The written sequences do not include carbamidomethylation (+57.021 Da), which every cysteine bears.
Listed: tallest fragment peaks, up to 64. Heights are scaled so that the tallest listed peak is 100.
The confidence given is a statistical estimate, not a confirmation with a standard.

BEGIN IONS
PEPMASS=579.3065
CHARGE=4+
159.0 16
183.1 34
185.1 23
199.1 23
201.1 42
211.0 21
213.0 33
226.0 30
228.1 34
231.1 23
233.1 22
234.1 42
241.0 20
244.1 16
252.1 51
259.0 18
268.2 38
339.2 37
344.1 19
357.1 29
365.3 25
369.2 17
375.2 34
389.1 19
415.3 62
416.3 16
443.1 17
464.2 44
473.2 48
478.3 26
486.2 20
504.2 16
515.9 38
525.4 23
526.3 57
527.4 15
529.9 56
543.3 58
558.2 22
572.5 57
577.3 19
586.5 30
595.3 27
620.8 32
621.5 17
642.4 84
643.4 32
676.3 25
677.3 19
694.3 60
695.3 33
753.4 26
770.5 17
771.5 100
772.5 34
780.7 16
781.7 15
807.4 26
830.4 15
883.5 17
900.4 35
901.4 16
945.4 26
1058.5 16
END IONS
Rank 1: K(+8)DPDMVK(+8)DIINEEEVQFLK(+8)
Match confidence: 99%
Modifications: a heavy SILAC label on K1, a heavy SILAC label on K7 and a heavy SILAC label on K19 | Bond coverage: 14 of 18
Ion assignments: 771.5: y6; 642.4: y5; 415.3: y3; 694.3: b6; 543.3: y4; 572.5: y9 2+; 529.9: b9 2+; 252.1: b2; 473.2: b8 2+; 464.2: b4; 234.1: b2-H2O; 268.2: y2; 900.4: y7; 695.3: b6 13C; 586.5: b10 2+; 595.3: b5; 945.4: b8; 753.4: y6-H2O; 676.3: b6-H2O; 577.3: b5-H2O or b10-H2O 2+; 883.5: y7-NH3; 416.3: y3 13C; 1058.5: b9; 901.4: y7 13C; 830.4: b7

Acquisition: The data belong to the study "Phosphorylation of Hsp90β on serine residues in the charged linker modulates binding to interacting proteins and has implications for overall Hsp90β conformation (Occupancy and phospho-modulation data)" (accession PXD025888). Organism: Homo sapiens. Instrument used: Orbitrap Fusion. MS2 resolution: low (0.5 m/z tolerance).